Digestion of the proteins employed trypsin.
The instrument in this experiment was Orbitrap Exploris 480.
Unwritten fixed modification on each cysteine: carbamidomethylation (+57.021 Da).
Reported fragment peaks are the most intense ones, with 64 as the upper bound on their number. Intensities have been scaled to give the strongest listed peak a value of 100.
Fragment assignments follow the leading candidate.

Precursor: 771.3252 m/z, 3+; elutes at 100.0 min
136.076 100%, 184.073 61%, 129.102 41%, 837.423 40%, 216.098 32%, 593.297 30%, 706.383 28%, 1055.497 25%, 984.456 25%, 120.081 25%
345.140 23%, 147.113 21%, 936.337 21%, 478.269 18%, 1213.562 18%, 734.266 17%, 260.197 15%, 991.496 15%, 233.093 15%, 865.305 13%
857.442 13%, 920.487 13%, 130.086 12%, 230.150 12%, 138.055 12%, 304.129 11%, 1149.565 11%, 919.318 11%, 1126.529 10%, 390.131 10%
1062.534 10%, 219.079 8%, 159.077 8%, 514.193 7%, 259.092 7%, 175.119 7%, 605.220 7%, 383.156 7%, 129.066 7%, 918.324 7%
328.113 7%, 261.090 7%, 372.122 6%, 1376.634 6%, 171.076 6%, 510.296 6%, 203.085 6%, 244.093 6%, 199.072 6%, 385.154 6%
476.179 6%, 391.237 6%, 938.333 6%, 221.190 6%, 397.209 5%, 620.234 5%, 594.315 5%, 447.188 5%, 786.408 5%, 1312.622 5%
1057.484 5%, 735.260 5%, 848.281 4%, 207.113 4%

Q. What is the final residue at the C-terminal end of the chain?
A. Lysine, K.

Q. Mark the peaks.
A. y1 +K 147.113, y2 +L 260.197, y3 +M 391.237, y4 +S 478.269, y5 +D 593.297, y6 +I 706.383, y7 +M 837.423, y8 +M(+15.99) 984.456, y9 +A 1055.497, y10 +A 1126.529, y11 +S 1213.562, y12 +Y 1376.634, b2 +TN 216.098, b3 +E 345.140, b4 +M 476.179, b5 +E 605.220, b6 +E 734.266, b7 +M 865.305, b8 +A 936.337, y1-18 129.102, y1-17 130.086, y9-64 991.496, y10-64 1062.534, y11-64 1149.565, y12-64 1312.622, b2-17 199.072, b3-17 328.113, b7-17 848.281, b8-18 918.324, b8-17 919.318, internal-SA 159.077, internal-MA 203.085, internal-AM(+15.99) 219.079, internal-NE 244.093, internal-EE 259.092, internal-EM 261.090, internal-EME-18 372.122, internal-EME 390.131, internal-MIDS 447.188, imm Y 136.076

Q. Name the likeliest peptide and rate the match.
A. TNEMEEMAYSAAM(+15.99)MIDSMLK (almost certain)